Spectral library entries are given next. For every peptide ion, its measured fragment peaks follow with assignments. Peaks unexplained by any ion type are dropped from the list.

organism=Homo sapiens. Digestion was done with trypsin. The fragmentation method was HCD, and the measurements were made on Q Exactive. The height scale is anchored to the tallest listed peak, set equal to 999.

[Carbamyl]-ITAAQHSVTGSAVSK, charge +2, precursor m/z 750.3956
[129.102,820] a1,
[130.086,106] y1-NH3,
[147.113,566] y1,
[157.097,120] b1,
[171.113,58] int. AV,
[173.092,59] int. TA,
[216.134,207] y2-H2O,
[234.145,999] y2,
[240.134,298] b2-H2O,
[258.145,378] b2,
[311.171,465] b3-H2O,
[329.181,850] b3,
[333.213,294] y3,
[400.218,503] b4,
[404.250,83] y4,
[486.759,223] y10^2+,
[505.256,70] b10^2+,
[539.767,73] b11-H2O^2+,
[541.784,212] y11-H2O^2+,
[542.276,99] y11-NH3^2+,
[548.303,236] y6,
[550.788,71] y11^2+,
[575.284,96] b12-H2O^2+,
[586.308,127] y12^2+,
[621.826,368] y13^2+,
[649.351,495] y7,
[665.337,231] b6,
[672.347,918] y14^2+,
[741.388,239] precursor-H2O^2+,
[741.884,275] precursor-NH3^2+,
[748.417,274] y8,
[833.426,192] b8-H2O,
[835.450,624] y9,
[952.487,91] b9,
[954.500,88] y10-H2O,
[972.510,950] y10,
[1009.498,86] b10,
[1078.525,90] b11-H2O,
[1083.543,201] y11-NH3,
[1100.566,295] y11,
[1149.565,254] b12-H2O,
[1167.574,121] b12,
[1171.598,183] y12,
[1266.640,212] b13
Posterior probability: 85%

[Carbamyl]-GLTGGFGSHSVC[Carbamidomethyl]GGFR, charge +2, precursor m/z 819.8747
[120.081,133] imm F,
[158.092,34] y1-NH3,
[159.076,57] int. TG,
[175.119,248] y1,
[186.123,153] a2,
[214.118,698] b2,
[216.098,148] int. TGG,
[225.098,71] int. SH,
[254.150,24] int. LTG-H2O,
[272.160,77] int. LTG,
[287.171,63] a3,
[297.155,214] b3-H2O,
[305.159,26] y2-NH3,
[315.166,288] b3,
[322.186,33] y2,
[329.181,33] int. LTGG,
[354.176,382] b4-H2O,
[363.165,29] int. TGGF,
[372.187,184] b4,
[379.208,52] y3,
[411.197,84] b5-H2O,
[429.209,547] b5,
[436.230,341] y4,
[451.208,74] y8-H2O^2+,
[460.213,211] y8^2+,
[494.721,26] y9-H2O^2+,
[503.728,106] y9^2+,
[523.234,31] y10-H2O^2+,
[532.240,228] y10^2+,
[548.282,28] a6,
[576.277,31] b6,
[579.234,35] y5-NH3,
[596.261,561] y5,
[605.773,338] y11^2+,
[625.278,29] y12-H2O^2+,
[625.781,32] y12-H2O^2+ 13C,
[634.285,272] y12^2+,
[634.786,311] y12^2+ 13C,
[653.790,74] y13-H2O^2+,
[662.795,747] y13^2+,
[695.327,341] y6,
[704.314,184] y14-H2O^2+,
[713.319,947] y14^2+,
[761.351,27] y15-NH3^2+,
[764.349,34] y7-H2O,
[769.861,147] y15^2+,
[770.361,168] y15^2+ 13C,
[782.360,899] y7,
[810.867,73] precursor-H2O^2+,
[811.365,514] precursor-NH3^2+,
[901.411,64] y8-H2O,
[916.422,36] a10,
[919.418,713] y8,
[944.422,61] b10,
[988.440,24] y9-H2O,
[1006.451,378] y9,
[1046.447,28] y10-NH3,
[1063.471,999] y10,
[1210.541,222] y11,
[1267.558,235] y12,
[1324.584,653] y13,
[1408.613,30] y14-NH3,
[1425.631,250] y14
Posterior probability: 90%

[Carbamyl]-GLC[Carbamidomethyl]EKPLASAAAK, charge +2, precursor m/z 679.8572
[129.102,418] y1-H2O,
[130.086,178] y1-NH3,
[133.043,215] imm C(cam),
[143.081,34] int. AA,
[147.113,299] y1,
[186.124,61] a2,
[200.139,49] y2-H2O,
[201.123,59] y2-NH3,
[214.118,180] b2,
[218.150,245] y2,
[240.134,178] int. EK-H2O,
[258.144,53] int. EK,
[262.085,55] int. C[Carbamidomethyl]E-CO,
[274.122,45] int. LC[Carbamidomethyl],
[282.181,42] int. PLA,
[289.186,135] y3,
[290.080,244] int. C[Carbamidomethyl]E,
[360.223,63] y4,
[374.149,109] b3,
[400.165,45] int. C[Carbamidomethyl]EK-H2O,
[403.164,39] int. LC[Carbamidomethyl]E,
[418.175,72] int. C[Carbamidomethyl]EK,
[428.766,57] y9^2+,
[440.250,50] int. PLASA,
[447.256,94] y5,
[491.244,95] b9-H2O^2+,
[511.287,79] int. PLASAA,
[518.293,107] y6,
[526.763,47] b10-H2O^2+,
[573.303,302] y11^2+,
[629.843,83] y12^2+,
[631.378,35] y7,
[670.851,200] precursor-H2O^2+,
[671.347,489] precursor-NH3^2+,
[710.419,65] y8-H2O,
[728.429,999] y8,
[856.524,236] y9,
[912.464,34] b8,
[981.478,70] b9-H2O,
[985.564,157] y10,
[999.491,59] b9,
[1070.525,56] b10,
[1145.601,131] y11
Posterior probability: 85%